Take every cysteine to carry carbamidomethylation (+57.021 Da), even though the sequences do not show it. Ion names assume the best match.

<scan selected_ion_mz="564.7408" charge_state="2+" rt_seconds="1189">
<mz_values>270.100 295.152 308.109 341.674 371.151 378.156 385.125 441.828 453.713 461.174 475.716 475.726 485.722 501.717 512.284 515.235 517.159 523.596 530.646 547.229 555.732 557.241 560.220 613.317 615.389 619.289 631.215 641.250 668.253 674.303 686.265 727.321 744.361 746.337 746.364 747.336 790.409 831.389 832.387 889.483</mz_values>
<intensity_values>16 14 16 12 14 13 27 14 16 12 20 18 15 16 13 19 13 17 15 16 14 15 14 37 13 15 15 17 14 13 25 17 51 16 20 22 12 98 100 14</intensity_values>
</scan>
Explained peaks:
* 832.39 = y(7) 13C
* 831.39 = y(7)
* 744.36 = y(6)
* 613.32 = y(5)
* 385.13 = b(3)
* 686.27 = b(6)
* 475.73 = y(8)-H2O^2
* 727.32 = y(6)-NH3
* 270.10 = a(2)
* 555.73 = parent-H2O^2
* 295.15 = y(2)-NH3
* 668.25 = b(6)-H2O
ID: CHSMGIMHR, probability 0.95
PTMs: only the fixed ones; Explained intensity: 50%; Bonds covered: 4 of 8; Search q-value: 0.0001; Specificity: one end was not made by the enzyme

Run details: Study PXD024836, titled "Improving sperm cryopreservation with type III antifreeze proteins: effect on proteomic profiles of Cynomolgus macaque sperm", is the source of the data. Recorded for this sample: organism: Macaca fascicularis; material: sperm. The digestion used trypsin. Spectra from timsTOF Pro.